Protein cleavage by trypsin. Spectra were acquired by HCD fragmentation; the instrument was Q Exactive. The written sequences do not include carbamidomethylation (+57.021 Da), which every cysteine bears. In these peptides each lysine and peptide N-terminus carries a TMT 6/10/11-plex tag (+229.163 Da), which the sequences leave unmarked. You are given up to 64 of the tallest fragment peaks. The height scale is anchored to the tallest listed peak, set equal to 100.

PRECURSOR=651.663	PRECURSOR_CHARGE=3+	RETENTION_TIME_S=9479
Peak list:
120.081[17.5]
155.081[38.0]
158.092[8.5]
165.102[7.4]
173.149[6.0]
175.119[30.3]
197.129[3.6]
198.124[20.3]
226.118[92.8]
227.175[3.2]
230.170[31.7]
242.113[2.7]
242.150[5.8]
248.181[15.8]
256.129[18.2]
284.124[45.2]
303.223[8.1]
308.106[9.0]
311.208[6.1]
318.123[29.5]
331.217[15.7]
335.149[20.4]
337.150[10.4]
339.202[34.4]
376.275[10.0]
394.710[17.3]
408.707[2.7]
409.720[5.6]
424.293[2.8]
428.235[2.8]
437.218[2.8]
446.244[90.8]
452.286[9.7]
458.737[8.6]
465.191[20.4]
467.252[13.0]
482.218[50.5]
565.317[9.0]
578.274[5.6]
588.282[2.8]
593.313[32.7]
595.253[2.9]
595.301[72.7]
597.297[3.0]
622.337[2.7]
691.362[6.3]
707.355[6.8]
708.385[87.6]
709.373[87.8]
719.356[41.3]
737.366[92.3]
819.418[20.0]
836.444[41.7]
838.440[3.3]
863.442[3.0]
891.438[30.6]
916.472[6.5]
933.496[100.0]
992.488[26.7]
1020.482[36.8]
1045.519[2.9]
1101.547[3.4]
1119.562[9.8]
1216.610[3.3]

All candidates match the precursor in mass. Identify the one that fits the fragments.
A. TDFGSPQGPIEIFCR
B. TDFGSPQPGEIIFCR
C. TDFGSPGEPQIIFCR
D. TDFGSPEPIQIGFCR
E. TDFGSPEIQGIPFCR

Choice C, TDFGSPGEPQIIFCR. Per candidate, the matched b and y ions number 10 for A, 11 for B, 16 for C, 9 for D and 9 for E.

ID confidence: firm
Ions assigned:
m/z 175.119: y_1
m/z 335.149: y_2
m/z 482.218: y_3
m/z 595.301: y_4
m/z 708.385: y_5
m/z 836.444: y_6
m/z 933.496: y_7
m/z 467.252: y_7^2+
m/z 1119.562: y_9
m/z 1216.610: y_10
m/z 331.217: b_1
m/z 446.244: b_2
m/z 593.313: b_3
m/z 737.366: b_5
m/z 891.438: b_7
m/z 1020.482: b_8
m/z 158.092: y_1-NH3
m/z 318.123: y_2-NH3
m/z 465.191: y_3-NH3
m/z 578.274: y_4-NH3
m/z 691.362: y_5-NH3
m/z 819.418: y_6-NH3
m/z 916.472: y_7-NH3
m/z 458.737: y_7-NH3^2+
m/z 1045.519: y_8-NH3
m/z 1101.547: y_9-H2O
m/z 428.235: b_2-H2O
m/z 719.356: b_5-H2O
m/z 303.223: a_1
m/z 565.317: a_3
m/z 709.373: a_5
m/z 863.442: a_7
m/z 992.488: a_8
m/z 155.081: int(PG)
m/z 198.124: int(PQ-CO)
m/z 226.118: int(PQ)
m/z 227.175: int(II)
m/z 242.113: int(GSP)
m/z 242.150: int(QI)
m/z 284.124: int(PGE)
m/z 308.106: int(FC)
m/z 339.202: int(PQI)
m/z 452.286: int(PQII)
m/z 120.081: imm F
m/z 230.170: tag ion